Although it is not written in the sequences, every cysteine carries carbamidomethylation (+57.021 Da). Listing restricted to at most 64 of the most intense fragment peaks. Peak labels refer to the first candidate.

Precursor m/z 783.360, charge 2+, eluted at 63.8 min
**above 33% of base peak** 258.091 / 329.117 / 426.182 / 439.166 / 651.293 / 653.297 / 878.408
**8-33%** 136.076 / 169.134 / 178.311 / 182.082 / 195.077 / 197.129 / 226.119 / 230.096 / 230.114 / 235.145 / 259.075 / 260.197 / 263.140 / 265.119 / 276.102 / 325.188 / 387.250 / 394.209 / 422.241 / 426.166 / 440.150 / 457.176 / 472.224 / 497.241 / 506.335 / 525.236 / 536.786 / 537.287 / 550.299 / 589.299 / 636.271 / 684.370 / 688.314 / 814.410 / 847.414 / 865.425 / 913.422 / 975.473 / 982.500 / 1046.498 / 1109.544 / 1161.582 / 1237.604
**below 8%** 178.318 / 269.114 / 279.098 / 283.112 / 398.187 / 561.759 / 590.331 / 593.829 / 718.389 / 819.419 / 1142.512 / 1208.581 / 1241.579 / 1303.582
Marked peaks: 182.082 y1 +Y, 329.117 y2 +M[+15.9949], 457.176 y3 +Q, 653.297 y5 +PV, 878.408 y7 +PQ, 1046.498 y9 +PA, 1303.582 y11 +PC, 263.140 b2 +YV, 688.314 b6, 913.422 b8 +PQ, 1109.544 b10 +PV, 1237.604 b11 +Q, 265.119 y2-CH4SO, 439.166 y3-H2O, 440.150 y3-NH3, 589.299 y5-CH4SO, 636.271 y5-NH3, 814.410 y7-CH4SO, 982.500 y9-CH4SO, 235.145 a2, 325.188 QPV internal, 394.209 PAPQ internal, 422.241 PQPV internal, 426.182 PCPA internal, 472.224 PVQM[+15.9949] internal, 550.299 PQPVQ internal, 590.331 PAPQPV internal, 651.293 PCPAPQ internal, 136.076 immonium Y
Proposed peptide: YVPCPAPQPVQM[+15.9949]Y, confident, 99%
Modifications: oxidation on M12; Explained intensity: 60%; Cleavages seen: 7 of 12; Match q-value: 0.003; Organism: Homo sapiens; Neutral mass: 1564.705 Da; Cleavage: one end was not made by the enzyme; Residues whose order the peaks leave open: Y1-V2, P3-C4, P5-A6, P7-Q8, P9-V10

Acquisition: The sample is from Homo sapiens. Recorded for this sample: method: Orbitrap Fusion Lumos, chymotrypsin digest, EThcD. Proteins were digested with chymotrypsin. Tandem mass spectra were obtained by HCD.